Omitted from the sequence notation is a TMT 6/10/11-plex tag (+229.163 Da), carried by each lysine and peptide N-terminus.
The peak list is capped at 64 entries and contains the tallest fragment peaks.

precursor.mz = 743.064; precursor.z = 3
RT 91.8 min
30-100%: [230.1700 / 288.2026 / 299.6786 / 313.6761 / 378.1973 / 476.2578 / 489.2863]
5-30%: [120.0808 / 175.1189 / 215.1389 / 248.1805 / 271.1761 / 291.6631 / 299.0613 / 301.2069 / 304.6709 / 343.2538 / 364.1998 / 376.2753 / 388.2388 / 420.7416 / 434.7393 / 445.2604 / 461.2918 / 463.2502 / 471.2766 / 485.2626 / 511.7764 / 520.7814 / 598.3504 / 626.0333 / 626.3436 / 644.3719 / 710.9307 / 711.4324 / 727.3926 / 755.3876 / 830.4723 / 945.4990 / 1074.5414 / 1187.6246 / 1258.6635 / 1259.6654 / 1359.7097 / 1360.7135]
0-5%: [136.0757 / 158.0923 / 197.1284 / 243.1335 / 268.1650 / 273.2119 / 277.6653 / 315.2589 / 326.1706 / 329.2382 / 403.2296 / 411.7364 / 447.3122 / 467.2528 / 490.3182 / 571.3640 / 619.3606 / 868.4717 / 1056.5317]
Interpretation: ASTHELTALEDSVQLDLR
Match confidence: 0.99
Mods: only the fixed ones; Explained intensity: 77%; Backbone bonds with an ion: 15 of 17; From protein: Nuclear pore complex protein Nup205 (Nup205, Q8IQV9); Location: 1795-1812; Organism: Drosophila melanogaster
What each peak is:
m/z 378.1973: b5(2+)
m/z 288.2026: y2
m/z 476.2578: b7-H2O(2+)
m/z 313.6761: b4(2+)
m/z 230.1700: tag ion
m/z 489.2863: b3
m/z 830.4723: y7
m/z 175.1189: y1
m/z 626.3436: b4
m/z 434.7393: b6(2+)
m/z 1074.5414: y9
m/z 755.3876: b5
m/z 945.4990: y8
m/z 1187.6246: y10
m/z 520.7814: b8(2+)
m/z 1259.6654: y11 M+1
m/z 511.7764: b8-H2O(2+)
m/z 1360.7135: y12 M+1
m/z 485.2626: b7(2+)
m/z 471.2766: b3-H2O
m/z 388.2388: b2
m/z 1258.6635: y11
m/z 598.3504: a4
m/z 644.3719: y5
m/z 461.2918: a3
m/z 1359.7097: y12
m/z 301.2069: b1
m/z 304.6709: b4-H2O(2+)
m/z 271.1761: y2-NH3
m/z 727.3926: a5
m/z 215.1389: internal LT
m/z 868.4717: b6
m/z 197.1284: internal LT-H2O
m/z 273.2119: a1
m/z 158.0923: y1-NH3
m/z 1056.5317: y9-H2O
m/z 243.1335: internal EL
m/z 403.2296: y3

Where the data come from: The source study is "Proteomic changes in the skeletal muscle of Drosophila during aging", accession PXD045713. Source organism: Drosophila melanogaster. Sample details: run type: fraction series; strain: w1118; material: thorax (skeletal muscle), male; mixed conditions: age 1 week and 8 weeks; fraction: 7. Enzyme: trypsin. Run on Orbitrap Fusion, fragmented with HCD.